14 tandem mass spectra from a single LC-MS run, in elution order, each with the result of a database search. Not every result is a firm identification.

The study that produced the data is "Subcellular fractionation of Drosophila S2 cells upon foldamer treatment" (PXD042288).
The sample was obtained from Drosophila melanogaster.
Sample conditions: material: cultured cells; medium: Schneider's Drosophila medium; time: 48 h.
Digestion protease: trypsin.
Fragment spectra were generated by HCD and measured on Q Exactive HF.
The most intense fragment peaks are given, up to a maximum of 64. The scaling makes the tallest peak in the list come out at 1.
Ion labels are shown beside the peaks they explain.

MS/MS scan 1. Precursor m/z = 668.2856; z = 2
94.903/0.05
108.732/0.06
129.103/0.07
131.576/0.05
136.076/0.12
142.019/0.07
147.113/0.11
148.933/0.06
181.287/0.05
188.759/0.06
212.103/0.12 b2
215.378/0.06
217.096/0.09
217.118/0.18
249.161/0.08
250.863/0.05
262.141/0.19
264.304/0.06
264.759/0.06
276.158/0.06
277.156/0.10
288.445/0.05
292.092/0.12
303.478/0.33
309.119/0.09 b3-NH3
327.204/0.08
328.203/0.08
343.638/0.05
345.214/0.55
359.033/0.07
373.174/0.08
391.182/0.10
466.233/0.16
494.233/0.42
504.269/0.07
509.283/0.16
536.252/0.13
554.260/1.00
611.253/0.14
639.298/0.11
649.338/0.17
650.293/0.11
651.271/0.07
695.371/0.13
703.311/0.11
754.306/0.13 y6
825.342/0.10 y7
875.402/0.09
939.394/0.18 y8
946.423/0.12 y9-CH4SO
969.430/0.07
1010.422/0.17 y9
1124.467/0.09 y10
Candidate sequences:
- NPNANADEM(+15.99)TSR - fairly confident

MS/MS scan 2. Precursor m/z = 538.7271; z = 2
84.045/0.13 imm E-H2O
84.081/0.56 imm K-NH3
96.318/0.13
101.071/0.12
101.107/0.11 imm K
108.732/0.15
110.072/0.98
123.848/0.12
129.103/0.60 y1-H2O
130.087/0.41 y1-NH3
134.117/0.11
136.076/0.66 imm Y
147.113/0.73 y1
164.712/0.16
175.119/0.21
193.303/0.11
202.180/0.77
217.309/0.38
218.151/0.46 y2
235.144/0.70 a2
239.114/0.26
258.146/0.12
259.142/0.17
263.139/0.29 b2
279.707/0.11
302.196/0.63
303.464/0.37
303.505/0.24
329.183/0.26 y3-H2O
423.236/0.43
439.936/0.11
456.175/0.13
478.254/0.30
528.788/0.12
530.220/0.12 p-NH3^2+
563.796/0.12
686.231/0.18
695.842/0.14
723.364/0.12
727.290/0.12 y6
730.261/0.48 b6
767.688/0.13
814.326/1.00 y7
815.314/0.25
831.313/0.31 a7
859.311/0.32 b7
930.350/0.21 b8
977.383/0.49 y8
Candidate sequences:
- VYSNEDEAK with a sodium ion in place of a proton (+21.982 Da); the site is not settled - fairly confident

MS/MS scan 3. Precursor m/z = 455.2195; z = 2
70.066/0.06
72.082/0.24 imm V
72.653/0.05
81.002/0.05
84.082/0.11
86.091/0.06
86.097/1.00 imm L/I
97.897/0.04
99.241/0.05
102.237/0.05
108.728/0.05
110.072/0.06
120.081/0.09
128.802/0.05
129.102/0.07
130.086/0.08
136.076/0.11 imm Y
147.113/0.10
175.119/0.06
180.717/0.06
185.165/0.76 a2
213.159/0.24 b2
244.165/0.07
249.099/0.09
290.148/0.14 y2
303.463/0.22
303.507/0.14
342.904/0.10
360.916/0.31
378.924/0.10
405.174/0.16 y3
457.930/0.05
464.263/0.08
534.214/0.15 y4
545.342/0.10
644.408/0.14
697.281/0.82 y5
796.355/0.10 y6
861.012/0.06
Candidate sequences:
- IVYEDRD - confident

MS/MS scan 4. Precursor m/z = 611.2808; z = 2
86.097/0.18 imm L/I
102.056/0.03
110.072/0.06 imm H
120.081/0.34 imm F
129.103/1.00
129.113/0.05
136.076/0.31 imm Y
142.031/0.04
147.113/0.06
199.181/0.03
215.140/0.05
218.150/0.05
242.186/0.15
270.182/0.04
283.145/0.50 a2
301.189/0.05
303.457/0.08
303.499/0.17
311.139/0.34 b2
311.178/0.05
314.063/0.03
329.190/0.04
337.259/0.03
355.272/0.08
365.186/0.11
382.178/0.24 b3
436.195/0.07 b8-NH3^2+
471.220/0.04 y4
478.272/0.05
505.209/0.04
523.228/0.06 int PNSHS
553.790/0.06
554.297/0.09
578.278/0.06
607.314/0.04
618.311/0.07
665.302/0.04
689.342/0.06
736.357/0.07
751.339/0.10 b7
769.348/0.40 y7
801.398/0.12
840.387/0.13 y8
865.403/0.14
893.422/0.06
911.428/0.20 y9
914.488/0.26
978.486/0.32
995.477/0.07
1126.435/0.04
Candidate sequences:
- FYAAPNSHSID - leaning

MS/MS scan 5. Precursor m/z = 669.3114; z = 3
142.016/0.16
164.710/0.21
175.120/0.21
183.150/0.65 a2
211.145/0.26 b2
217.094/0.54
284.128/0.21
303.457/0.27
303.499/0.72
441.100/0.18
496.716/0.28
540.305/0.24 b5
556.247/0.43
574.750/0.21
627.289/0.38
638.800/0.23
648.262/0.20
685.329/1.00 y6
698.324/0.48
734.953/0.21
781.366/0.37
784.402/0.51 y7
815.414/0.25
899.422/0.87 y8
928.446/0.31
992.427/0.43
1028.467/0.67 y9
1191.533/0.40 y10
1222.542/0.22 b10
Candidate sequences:
- PLTVEQM(+15.99)YEDVSQDHAK - fairly confident

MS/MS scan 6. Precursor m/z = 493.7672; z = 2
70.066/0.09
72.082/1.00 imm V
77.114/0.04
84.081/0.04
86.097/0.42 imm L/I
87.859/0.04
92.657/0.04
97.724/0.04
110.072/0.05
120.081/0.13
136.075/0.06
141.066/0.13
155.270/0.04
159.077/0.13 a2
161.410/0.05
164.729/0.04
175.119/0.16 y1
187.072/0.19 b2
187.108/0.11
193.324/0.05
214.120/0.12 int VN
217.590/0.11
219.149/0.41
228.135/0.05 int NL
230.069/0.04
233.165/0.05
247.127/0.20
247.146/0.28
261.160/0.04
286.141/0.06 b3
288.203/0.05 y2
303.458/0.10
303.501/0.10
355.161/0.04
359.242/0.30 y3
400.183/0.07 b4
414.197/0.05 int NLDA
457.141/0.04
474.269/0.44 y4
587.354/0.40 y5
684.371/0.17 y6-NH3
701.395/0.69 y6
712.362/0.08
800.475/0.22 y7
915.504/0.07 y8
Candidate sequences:
- ADVNLDALR - confident

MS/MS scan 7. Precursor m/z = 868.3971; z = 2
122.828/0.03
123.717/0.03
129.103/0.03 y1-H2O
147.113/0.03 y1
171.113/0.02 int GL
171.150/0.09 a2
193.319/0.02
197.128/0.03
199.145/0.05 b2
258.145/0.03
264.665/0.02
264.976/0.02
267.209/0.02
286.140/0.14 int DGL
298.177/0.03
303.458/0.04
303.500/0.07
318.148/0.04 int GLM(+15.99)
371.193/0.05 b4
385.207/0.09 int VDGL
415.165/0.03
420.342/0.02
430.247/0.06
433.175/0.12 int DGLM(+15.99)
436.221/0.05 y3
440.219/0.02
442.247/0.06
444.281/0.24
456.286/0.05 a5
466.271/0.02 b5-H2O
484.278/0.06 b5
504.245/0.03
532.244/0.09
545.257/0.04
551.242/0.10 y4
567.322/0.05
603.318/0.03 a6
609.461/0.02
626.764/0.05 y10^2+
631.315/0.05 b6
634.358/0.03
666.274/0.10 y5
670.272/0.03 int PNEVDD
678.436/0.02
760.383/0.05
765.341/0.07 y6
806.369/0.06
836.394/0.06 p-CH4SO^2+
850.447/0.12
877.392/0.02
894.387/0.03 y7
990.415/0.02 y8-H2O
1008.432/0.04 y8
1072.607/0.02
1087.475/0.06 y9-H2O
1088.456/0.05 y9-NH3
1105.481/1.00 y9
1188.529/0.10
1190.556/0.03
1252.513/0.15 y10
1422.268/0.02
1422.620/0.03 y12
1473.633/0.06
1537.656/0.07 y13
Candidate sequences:
- VVDGLM(+15.99)PNEVDDSW(+15.99)K - leaning

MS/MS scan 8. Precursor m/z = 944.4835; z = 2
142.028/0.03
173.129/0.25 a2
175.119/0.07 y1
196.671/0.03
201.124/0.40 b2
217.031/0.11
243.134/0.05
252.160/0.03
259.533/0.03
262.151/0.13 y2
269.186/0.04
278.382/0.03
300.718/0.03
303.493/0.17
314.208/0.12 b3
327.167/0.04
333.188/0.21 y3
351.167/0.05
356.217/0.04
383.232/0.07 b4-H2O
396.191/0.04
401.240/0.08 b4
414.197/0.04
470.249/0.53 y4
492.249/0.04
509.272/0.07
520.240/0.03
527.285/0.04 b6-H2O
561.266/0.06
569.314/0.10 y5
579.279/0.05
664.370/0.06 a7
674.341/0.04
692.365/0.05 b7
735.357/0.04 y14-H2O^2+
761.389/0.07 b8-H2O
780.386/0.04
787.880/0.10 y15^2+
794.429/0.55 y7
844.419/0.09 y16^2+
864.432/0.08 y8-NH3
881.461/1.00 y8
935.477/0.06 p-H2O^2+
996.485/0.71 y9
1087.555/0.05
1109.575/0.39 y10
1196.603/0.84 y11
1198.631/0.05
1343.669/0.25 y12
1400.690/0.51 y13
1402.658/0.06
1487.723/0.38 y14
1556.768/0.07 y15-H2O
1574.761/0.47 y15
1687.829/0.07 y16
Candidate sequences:
- SLLSSGFSLDSPQVHASR - confident

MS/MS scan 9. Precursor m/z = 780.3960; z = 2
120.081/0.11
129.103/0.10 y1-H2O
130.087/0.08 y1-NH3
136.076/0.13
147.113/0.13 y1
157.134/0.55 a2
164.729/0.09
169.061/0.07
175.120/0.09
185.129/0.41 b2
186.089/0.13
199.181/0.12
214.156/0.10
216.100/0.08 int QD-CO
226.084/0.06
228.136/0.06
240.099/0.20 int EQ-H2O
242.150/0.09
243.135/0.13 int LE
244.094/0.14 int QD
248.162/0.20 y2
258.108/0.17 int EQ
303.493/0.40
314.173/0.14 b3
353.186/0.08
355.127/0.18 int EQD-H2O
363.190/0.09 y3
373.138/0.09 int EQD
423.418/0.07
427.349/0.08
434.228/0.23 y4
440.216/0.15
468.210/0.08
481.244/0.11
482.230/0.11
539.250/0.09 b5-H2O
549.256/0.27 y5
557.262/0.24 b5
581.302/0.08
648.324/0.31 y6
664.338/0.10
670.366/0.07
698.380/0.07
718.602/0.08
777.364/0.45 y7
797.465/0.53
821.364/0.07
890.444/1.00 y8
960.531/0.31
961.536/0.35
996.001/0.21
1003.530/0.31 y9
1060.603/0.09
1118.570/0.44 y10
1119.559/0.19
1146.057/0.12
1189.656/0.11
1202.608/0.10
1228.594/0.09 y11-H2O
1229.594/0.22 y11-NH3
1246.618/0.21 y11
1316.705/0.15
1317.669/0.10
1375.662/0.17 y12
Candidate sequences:
- ALEQDIIEVDADTK - confident

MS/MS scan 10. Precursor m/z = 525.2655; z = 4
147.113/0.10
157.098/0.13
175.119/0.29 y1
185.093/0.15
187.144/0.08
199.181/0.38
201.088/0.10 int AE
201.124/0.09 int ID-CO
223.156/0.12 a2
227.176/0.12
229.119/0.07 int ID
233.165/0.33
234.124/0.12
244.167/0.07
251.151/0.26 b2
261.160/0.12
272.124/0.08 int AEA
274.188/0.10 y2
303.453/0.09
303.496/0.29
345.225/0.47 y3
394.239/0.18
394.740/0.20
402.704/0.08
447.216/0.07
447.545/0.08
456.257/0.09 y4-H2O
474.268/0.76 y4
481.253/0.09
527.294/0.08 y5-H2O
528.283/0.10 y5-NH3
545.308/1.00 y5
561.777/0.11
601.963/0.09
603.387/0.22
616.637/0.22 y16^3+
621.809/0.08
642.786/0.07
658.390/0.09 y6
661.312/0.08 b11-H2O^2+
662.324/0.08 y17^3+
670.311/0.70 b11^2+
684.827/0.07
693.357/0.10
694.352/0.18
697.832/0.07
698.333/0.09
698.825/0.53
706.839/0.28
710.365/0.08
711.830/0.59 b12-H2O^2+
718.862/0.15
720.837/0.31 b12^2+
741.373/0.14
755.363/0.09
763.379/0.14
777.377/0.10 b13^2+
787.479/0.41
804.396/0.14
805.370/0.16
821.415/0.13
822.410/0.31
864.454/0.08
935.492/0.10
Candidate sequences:
- LHFAQLHEPIDTLAEAVR, carrying a calcium ion in place of two protons (+37.947 Da) at an undetermined site - fairly confident

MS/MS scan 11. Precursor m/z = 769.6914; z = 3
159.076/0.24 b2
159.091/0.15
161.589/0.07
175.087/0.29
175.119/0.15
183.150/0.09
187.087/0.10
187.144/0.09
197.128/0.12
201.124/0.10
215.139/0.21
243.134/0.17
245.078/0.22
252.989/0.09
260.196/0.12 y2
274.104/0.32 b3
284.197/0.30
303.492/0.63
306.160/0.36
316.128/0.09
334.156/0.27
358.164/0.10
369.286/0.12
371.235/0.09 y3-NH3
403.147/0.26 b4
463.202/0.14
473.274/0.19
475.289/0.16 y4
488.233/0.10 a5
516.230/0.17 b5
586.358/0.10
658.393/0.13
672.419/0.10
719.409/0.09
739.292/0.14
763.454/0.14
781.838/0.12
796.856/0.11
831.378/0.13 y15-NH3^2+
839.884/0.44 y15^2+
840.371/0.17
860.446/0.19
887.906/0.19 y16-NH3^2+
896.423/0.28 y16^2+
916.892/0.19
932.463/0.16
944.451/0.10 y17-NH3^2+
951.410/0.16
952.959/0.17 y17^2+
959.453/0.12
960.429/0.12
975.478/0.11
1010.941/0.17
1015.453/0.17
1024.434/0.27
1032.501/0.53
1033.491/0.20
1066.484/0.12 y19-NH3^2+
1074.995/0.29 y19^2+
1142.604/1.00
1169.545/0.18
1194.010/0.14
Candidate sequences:
- SADELLSFSSGEESLLESQIK + a potassium ion in place of a proton (+37.956 Da) (site open) - tentative

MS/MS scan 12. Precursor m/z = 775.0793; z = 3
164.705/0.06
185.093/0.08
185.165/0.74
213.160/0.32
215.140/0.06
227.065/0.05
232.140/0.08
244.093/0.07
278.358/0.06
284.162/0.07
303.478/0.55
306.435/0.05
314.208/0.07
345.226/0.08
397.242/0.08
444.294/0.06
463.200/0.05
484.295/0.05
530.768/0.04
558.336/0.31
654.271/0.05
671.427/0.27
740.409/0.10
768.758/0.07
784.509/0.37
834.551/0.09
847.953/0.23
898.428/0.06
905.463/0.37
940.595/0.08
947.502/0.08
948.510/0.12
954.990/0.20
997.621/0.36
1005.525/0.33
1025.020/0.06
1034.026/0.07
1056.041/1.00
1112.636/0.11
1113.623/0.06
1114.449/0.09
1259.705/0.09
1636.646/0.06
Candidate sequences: no reliable match

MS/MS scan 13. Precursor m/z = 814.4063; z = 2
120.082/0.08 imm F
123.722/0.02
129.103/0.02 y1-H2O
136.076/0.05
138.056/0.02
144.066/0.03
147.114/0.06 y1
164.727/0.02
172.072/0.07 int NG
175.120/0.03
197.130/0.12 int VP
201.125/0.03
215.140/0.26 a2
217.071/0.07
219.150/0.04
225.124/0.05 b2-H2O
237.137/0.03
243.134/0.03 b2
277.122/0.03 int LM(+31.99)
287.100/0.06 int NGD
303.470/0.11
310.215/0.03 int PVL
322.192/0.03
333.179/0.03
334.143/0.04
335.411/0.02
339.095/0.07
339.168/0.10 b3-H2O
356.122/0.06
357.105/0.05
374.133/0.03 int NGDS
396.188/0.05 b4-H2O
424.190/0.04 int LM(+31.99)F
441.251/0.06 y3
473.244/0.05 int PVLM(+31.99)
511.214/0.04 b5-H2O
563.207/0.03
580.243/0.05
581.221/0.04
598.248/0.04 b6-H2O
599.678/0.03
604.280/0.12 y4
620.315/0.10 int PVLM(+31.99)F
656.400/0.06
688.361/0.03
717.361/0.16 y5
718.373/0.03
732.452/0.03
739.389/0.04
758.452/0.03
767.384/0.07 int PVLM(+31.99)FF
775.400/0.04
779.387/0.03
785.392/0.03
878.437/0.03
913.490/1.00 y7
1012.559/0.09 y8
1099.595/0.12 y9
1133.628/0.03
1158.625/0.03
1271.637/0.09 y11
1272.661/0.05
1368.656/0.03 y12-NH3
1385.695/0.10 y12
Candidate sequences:
- EINGDSVPVLM(+31.99)FFK - fairly confident

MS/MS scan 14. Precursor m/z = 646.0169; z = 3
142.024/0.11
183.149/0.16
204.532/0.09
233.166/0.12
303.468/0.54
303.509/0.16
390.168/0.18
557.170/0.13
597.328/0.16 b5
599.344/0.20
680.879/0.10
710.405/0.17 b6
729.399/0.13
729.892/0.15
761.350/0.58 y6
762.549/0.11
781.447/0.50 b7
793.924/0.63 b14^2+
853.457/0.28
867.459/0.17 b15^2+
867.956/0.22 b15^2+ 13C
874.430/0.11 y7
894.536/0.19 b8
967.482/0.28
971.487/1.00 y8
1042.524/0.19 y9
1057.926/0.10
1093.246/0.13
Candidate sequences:
- KLEEPIALAPIPYEFIA and a sodium ion in place of a proton (+21.982 Da), position not fixed by the fragments - fairly confident